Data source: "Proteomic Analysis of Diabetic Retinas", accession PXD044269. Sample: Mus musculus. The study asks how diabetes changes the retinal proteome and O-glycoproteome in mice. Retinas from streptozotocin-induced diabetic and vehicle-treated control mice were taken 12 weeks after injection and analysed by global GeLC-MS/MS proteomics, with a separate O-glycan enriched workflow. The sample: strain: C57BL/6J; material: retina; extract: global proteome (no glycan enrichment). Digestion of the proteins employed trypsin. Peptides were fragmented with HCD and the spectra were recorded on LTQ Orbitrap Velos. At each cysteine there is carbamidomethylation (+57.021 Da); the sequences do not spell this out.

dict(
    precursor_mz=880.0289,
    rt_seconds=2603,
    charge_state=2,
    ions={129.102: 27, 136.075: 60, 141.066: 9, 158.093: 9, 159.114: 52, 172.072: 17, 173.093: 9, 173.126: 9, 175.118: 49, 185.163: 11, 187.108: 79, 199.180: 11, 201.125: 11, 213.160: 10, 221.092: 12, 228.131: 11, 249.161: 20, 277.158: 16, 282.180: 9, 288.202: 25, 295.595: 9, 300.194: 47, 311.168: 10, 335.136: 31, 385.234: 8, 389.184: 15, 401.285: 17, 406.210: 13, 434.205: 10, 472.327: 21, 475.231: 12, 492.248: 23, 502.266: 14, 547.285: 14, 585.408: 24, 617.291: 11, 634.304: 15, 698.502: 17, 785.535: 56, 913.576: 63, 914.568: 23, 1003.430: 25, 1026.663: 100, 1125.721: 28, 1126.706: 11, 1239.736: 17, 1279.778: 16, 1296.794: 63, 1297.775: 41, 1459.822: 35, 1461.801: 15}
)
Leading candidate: SVIYGNVLQSILAIIR - 0.99
PTMs: none
Monoisotopic mass: 1758.0404 Da
Error: +1.6 ppm
Bond coverage: 13 of 15
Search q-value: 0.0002
Protein match: Guanine nucleotide-binding protein G(t) subunit alpha-2 (Gnat2, P50149)
Protein's organism: Mus musculus
Observed mass: 1758.043 Da
Order taken from the database: S1-V2, G5-N6
Assigned peaks: y9 1026.66; b2 187.11; y12 1296.79; y8 913.58; immonium Y 136.08; y7 785.54; a2 159.11; y1 175.12; b3 300.19; internal YGN 335.14; y10 1125.72; y2 288.20; y5 585.41; y4 472.33; y6 698.50; internal GN 172.07; y3 401.29; y12-NH3 1279.78; b5-H2O 502.27; internal YG 221.09; b6-NH3 617.29; internal SI 201.13; internal VI-CO 185.16; internal YGNV 434.21; internal VI 213.16; b3-H2O 282.18; y1-NH3 158.09; internal SI-CO 173.13